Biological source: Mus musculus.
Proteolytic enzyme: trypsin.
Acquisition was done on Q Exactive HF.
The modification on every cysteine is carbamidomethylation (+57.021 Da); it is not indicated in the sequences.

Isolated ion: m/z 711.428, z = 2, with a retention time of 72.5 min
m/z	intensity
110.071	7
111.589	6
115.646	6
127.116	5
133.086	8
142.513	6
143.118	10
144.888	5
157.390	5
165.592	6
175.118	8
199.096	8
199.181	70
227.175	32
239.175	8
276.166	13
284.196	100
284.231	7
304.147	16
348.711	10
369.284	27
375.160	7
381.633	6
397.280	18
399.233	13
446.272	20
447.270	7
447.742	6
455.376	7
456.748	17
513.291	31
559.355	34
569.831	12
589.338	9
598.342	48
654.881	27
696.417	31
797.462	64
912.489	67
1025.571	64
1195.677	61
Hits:
1. ILGLLDTHLK(ac)TR: 0.99
Chemical formula: C64H112N18O18
Calculated mass: 1420.8402 Da
Intensity explained: 87%
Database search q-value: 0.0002
Organism: Mus musculus
Order taken from the database: none
Assignments:
110.071	7	H immonium
111.589	6	unassigned
115.646	6	unassigned
127.116	5	unassigned
133.086	8	unassigned
142.513	6	unassigned
143.118	10	K(ac) immonium
144.888	5	unassigned
157.390	5	unassigned
165.592	6	unassigned
175.118	8	y1
199.096	8	unassigned
199.181	70	a2
227.175	32	b2
239.175	8	unassigned
276.166	13	y2
284.196	100	b3
284.231	7	unassigned
304.147	16	unassigned
348.711	10	unassigned
369.284	27	a4
375.160	7	unassigned
381.633	6	unassigned
397.280	18	b4
399.233	13	y6(2+)
446.272	20	y3
447.270	7	unassigned
447.742	6	y7-H2O(2+)
455.376	7	unassigned
456.748	17	y7(2+)
513.291	31	y8(2+)
559.355	34	y4
569.831	12	y9(2+)
589.338	9	y10-H2O(2+)
598.342	48	y10(2+)
654.881	27	y11(2+)
696.417	31	y5
797.462	64	y6
912.489	67	y7
1025.571	64	y8
1195.677	61	y10